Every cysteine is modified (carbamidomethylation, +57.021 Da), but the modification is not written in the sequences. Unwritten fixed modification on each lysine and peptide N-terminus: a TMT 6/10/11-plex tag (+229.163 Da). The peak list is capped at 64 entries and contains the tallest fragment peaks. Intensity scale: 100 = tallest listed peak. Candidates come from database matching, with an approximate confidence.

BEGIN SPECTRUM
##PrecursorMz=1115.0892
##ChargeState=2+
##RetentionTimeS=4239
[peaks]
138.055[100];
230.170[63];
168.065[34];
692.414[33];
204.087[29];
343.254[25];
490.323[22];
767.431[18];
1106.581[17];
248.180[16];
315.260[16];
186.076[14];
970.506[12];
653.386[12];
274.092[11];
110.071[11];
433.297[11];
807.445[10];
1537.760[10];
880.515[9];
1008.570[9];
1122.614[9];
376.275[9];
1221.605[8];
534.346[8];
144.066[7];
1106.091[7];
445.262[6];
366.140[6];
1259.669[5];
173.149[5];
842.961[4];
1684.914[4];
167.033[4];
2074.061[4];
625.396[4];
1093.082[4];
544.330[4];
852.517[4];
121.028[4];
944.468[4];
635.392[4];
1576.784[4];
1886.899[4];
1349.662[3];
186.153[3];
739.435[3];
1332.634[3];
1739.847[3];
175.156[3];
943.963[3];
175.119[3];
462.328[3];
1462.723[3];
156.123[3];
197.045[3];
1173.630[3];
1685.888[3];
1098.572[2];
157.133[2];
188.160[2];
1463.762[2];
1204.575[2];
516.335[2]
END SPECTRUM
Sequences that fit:
1) IFYNLQNHYDGTTGK (confidence 99%)
Modified residues: only the fixed ones; Elemental formula: C96[13C]8H155N23[15N]2O29; Monoisotopic mass: 2228.1632 Da; Explained intensity: 55%; Bonds covered: 14 of 14; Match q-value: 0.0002; Residues whose order the peaks leave open: none
Annotated peaks: Imm-H 110.07, intact tag 230.17, a1 315.26, b1 343.25, y1 376.28, y2 433.30, a2 462.33, b2 490.32, y3-H2O 516.34, y3 534.35, a3 625.40, y4 635.39, b3 653.39, y5 692.41, a4 739.44, b4 767.43, y6 807.45, a5 852.52, b5 880.52, y14 2+ 943.96, y14 2+ iso1 944.47, y7 970.51, b6 1008.57, p-H2O 2+ 1106.09, p-NH3 2+ 1106.58, b7 1122.61, y9-NH3 1204.58, y9 1221.61, b8 1259.67, y10-NH3 1332.63, y10 1349.66, b10 1537.76, y12 1576.78, y13 1739.85

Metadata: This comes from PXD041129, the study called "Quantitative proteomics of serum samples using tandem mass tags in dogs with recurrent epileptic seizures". Species: Canis lupus. Experimental condition: material: serum. Proteolytic enzyme: trypsin. The instrument in this experiment was Q Exactive.